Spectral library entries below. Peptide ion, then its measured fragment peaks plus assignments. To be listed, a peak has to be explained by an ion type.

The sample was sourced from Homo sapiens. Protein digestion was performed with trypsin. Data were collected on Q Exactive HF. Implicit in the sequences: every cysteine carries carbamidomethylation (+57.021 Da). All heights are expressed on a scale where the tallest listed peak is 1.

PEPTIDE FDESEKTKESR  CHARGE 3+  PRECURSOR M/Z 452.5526
120.081|1.000 Imm-F,175.119|0.031 y_1,235.108|0.111 a_2,245.075|0.064 DE internal,262.151|0.184 y_2
263.102|0.038 b_2,374.718|0.032 y_6^2,391.191|0.068 y_3,439.243|0.024 y_7^2,482.754|0.171 y_8^2
519.286|0.073 y_4,538.271|0.133 y_9-H2O^2,547.274|0.128 y_9^2,595.782|0.029 y_10-H2O^2,596.277|0.030 y_10-NH3^2
604.789|0.239 y_10^2,620.337|0.184 y_5,748.426|0.088 y_6,877.464|0.027 y_7,964.495|0.018 y_8
How sure: 99%